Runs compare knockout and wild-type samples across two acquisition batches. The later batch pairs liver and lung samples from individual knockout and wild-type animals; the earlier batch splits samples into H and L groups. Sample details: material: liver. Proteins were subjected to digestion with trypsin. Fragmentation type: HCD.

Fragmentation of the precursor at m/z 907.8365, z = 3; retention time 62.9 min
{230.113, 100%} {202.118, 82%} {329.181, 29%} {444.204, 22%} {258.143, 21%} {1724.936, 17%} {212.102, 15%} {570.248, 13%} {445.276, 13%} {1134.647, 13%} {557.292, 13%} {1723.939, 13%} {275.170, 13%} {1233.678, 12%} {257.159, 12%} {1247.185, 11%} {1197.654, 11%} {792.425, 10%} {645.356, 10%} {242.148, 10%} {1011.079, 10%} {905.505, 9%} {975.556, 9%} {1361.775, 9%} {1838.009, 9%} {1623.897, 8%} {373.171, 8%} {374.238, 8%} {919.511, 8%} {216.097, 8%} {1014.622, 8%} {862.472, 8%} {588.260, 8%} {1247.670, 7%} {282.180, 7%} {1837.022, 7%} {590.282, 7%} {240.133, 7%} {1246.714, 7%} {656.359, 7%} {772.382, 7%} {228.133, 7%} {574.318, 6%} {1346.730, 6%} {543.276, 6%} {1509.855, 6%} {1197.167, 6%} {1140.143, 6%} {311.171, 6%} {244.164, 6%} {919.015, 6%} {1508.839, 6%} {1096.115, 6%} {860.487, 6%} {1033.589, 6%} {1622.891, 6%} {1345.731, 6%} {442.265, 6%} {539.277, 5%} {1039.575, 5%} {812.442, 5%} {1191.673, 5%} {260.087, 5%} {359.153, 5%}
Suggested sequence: [+57.0215]-TAVDSGIALLTNFQVTKLFAEAVQK [likely, 75%]
Fragment annotation:
275.170 → y2
374.238 → y3
445.276 → y4
574.318 → y5
645.356 → y6
792.425 → y7
905.505 → y8
1033.589 → y9
1134.647 → y10
1361.775 → y12
1508.839 → y13
1622.891 → y14
1723.939 → y15
862.472 → y15^2
1837.022 → y16
919.015 → y16^2
975.556 → y17^2
1011.079 → y18^2
1096.115 → y20^2
1197.167 → y22^2
230.113 → b2
329.181 → b3
444.204 → b4
588.260 → b6
772.382 → b8
257.159 → y2-H2O
258.143 → y2-NH3
557.292 → y5-NH3
212.102 → b2-H2O
311.171 → b3-H2O
570.248 → b6-H2O
202.118 → a2
216.097 → int. TN
228.133 → int. QV
242.148 → int. GIA
260.087 → int. DSG
359.153 → int. VDSG
373.171 → int. AVDS
442.265 → int. LLTN
919.511 → y16^2 isotope
1509.855 → y13 isotope
1623.897 → y14 isotope
1724.936 → y15 isotope